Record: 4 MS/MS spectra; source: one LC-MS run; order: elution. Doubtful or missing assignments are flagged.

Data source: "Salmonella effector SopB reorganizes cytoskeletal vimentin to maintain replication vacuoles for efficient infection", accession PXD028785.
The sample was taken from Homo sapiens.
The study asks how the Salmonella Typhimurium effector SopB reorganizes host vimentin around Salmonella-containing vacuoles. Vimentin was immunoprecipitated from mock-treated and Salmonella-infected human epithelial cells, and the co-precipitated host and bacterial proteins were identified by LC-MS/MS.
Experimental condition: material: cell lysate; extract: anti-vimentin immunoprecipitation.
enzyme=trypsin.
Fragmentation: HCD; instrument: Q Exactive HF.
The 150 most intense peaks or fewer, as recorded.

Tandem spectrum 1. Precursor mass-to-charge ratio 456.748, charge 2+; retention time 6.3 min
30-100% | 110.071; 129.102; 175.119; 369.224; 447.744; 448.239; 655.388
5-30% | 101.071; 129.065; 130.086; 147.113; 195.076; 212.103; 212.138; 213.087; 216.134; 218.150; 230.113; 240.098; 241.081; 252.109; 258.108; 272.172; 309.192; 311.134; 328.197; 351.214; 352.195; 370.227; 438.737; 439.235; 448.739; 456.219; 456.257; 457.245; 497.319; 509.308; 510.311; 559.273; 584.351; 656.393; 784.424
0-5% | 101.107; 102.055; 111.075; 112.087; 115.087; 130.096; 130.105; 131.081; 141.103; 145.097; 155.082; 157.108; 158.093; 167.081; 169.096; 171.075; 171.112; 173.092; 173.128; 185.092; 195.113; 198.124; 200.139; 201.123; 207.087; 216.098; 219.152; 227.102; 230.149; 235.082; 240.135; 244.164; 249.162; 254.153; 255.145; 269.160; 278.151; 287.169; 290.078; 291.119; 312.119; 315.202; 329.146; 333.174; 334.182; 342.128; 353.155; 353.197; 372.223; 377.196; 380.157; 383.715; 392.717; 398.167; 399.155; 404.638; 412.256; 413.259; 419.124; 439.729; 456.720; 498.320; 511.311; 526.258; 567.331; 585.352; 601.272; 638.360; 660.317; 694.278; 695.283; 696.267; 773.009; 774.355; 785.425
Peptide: QEASKPPR 0.99
Calculated monoisotopic mass: 911.4825 Da
Backbone bonds with an ion: 7 of 7
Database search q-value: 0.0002
Peak labels:
101.07,a1
101.11,imm(K)
102.06,imm(E)
112.09,imm(R-NH3)
157.11,y1-H2O
158.09,y1-NH3
175.12,y1
195.11,PP internal
198.12,SK-H2O internal
216.13,SK internal
230.11,a2
240.10,b2-H2O
241.08,b2-NH3
249.16,y4²⁺
255.15,y2-NH3
258.11,b2
269.16,ASK-H2O internal
272.17,y2
287.17,ASK internal
311.13,b3-H2O
312.12,b3-NH3
328.20,y6²⁺
329.15,b3
351.21,y3-H2O
352.20,y3-NH3
353.20,y3-NH3 13C
369.22,y3
370.23,y3 13C
383.72,y7-H2O²⁺
392.72,y7²⁺
398.17,b4-H2O
399.16,b4-NH3
447.74,precursor-H2O²⁺
448.24,precursor-NH3²⁺
448.74,precursor-NH3²⁺ 13C
497.32,y4
498.32,y4 13C
526.26,b5-H2O
584.35,y5
585.35,y5 13C
638.36,y6-NH3
655.39,y6
656.39,y6 13C
784.42,y7
785.43,y7 13C

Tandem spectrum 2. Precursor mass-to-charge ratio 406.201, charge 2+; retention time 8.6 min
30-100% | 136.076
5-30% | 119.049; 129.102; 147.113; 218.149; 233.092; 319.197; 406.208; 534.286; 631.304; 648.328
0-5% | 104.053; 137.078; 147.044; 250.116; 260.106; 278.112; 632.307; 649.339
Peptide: YNSQTAK 0.99
Calculated monoisotopic mass: 810.3872 Da
Backbone bonds with an ion: 5 of 6
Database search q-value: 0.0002
Peak labels:
129.10,y1-H2O
136.08,imm(Y)
137.08,imm(Y) 13C
147.11,y1
218.15,y2
250.12,a2
278.11,b2
319.20,y3
534.29,y5
631.30,y6-NH3
632.31,y6-NH3 13C
648.33,y6

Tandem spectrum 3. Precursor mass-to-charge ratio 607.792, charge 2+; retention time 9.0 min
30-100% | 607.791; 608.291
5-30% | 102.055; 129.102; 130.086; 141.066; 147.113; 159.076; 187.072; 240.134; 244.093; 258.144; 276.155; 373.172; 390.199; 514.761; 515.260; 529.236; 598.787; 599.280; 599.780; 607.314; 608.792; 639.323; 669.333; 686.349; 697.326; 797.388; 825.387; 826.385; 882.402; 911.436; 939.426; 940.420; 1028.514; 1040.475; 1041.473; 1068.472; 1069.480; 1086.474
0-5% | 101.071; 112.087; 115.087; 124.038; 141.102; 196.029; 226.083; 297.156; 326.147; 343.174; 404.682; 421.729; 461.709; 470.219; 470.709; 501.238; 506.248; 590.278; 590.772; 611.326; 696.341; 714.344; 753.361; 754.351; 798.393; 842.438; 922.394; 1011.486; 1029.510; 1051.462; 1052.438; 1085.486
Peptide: GEGERPAQNEK 0.99
Calculated monoisotopic mass: 1213.5687 Da
Backbone bonds with an ion: 8 of 10
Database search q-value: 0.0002
Peak labels:
101.07,imm(Q)
102.06,imm(E)
112.09,imm(R-NH3)
129.10,y1-H2O
130.09,y1-NH3
147.11,y1
159.08,a2
187.07,b2
226.08,b3-H2O
244.09,b3
258.14,y2-H2O
276.16,y2
297.16,PAQ internal
343.17,GER internal
373.17,y3-NH3
390.20,y3
404.68,b8-NH3²⁺
421.73,y7²⁺
461.71,b9-NH3²⁺
470.22,b9²⁺
501.24,a5
506.25,y9-NH3²⁺
514.76,y9²⁺
515.26,y9²⁺ 13C
529.24,b5
598.79,precursor-H2O²⁺
599.28,precursor-NH3²⁺
599.78,precursor-NH3²⁺ 13C
607.79,precursor²⁺
608.29,precursor²⁺ 13C
608.79,precursor²⁺ 13C2
669.33,a7
686.35,y6
697.33,b7
797.39,a8
798.39,a8 13C
825.39,b8
826.39,b8 13C
911.44,a9
922.39,b9-NH3
939.43,b9
1011.49,y9-NH3
1028.51,y9
1029.51,y9 13C
1040.48,a10
1041.47,a10 13C
1068.47,b10
1069.48,b10 13C

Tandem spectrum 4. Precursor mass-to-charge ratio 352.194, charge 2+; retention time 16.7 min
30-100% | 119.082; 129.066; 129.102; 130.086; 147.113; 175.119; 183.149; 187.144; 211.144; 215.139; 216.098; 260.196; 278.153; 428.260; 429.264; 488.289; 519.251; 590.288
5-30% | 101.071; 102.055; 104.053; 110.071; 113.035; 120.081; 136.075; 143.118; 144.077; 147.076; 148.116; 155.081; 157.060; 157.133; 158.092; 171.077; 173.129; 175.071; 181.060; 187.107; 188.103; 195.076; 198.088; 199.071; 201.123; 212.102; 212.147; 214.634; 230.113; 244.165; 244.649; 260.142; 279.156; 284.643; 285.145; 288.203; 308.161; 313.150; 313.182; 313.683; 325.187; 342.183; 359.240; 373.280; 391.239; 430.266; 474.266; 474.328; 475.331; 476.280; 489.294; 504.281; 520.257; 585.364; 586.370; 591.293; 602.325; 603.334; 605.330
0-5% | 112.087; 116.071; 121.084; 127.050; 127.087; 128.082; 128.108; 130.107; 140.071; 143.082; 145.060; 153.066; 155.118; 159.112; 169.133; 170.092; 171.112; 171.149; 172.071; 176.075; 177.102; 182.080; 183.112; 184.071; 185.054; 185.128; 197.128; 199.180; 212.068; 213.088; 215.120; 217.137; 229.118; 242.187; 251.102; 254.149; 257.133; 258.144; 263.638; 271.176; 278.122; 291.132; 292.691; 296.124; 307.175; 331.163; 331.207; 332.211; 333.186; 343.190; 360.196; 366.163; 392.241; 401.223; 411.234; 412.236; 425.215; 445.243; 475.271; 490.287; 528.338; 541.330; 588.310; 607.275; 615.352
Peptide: SGAPMIK 0.65
Peak labels:
104.05,imm(M)
127.05,b2-H2O
129.10,y1-H2O
130.09,y1-NH3
130.11,y1-H2O 13C
145.06,b2
147.11,y1
148.12,y1 13C
188.10,a3
198.09,b3-H2O
216.10,b3
242.19,y2-H2O
244.65,y4²⁺
260.20,y2
313.15,b4
342.18,PMI internal
391.24,y3
392.24,y3 13C
488.29,y4
489.29,y4 13C